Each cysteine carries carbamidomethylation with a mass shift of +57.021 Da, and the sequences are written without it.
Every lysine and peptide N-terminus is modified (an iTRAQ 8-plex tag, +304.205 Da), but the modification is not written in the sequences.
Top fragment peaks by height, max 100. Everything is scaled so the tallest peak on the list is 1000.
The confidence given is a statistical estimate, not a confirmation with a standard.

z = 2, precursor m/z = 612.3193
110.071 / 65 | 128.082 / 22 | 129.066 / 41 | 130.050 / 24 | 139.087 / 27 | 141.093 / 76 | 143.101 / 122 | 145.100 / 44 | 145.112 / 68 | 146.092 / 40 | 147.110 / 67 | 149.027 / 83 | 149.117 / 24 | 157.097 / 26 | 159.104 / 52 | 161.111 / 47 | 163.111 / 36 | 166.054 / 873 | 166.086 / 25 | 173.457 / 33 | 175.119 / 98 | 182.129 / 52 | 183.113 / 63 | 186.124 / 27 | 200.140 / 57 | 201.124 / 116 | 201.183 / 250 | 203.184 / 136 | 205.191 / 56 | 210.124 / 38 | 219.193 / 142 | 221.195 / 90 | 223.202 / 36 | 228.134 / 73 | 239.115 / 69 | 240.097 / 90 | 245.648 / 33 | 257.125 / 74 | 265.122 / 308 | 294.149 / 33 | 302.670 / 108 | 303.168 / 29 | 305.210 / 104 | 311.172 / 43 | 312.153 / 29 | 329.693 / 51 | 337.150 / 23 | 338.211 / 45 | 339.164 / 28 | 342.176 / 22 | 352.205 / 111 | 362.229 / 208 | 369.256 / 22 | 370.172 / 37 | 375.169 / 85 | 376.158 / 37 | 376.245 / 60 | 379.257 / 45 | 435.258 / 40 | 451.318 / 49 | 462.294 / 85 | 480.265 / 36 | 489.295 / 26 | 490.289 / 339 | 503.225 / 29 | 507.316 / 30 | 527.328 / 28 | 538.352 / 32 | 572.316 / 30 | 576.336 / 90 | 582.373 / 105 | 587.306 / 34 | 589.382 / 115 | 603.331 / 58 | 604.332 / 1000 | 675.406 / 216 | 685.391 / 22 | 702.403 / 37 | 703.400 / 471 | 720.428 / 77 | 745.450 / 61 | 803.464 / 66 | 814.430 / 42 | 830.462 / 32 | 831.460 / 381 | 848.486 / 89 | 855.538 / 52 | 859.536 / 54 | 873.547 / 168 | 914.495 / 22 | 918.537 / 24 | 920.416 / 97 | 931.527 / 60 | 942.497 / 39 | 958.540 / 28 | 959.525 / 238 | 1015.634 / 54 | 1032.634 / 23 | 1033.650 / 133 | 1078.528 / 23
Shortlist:
#1 GQNVQQVM[Oxidation] [99%]
Modifications: oxidation on M8 | Formula: C43[13C]7H86N15[15N]O17S | Intensity explained: 54% | Cleavages seen: 7 of 7 | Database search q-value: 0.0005 | Measured neutral mass: 1222.624 Da | Termini: one end was not made by the enzyme | Order taken from the database: none
Labelled peaks:
  166.054 y1
  200.140 int VQ-CO
  201.124 y2-CH4SO
  228.134 int VQ
  257.125 int QQ
  265.122 y2
  305.210 cleaved tag
  342.176 int QNV
  362.229 b1
  375.169 y3-H2O
  376.158 y3-NH3
  462.294 a2
  490.289 b2
  503.225 y4-H2O
  576.336 a3
  587.306 b3-NH3
  604.332 b3
  675.406 a4
  685.391 b4-H2O
  703.400 b4
  803.464 a5
  814.430 b5-NH3
  831.460 b5
  931.527 a6
  942.497 b6-NH3
  959.525 b6

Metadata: Origin (species): Sus scrofa domesticus. Conditions of this sample: run type: fraction series; strain: Duroc x Landrace x Large White crossbred; material: longissimus dorsi skeletal muscle; multiplexed diets: control (1.31% lysine), lysine deficiency (0.83% lysine), lysine rescue, pooled reference; fraction: 10. Digestion protease: trypsin. The spectra come from Orbitrap Fusion, and fragmentation was by HCD.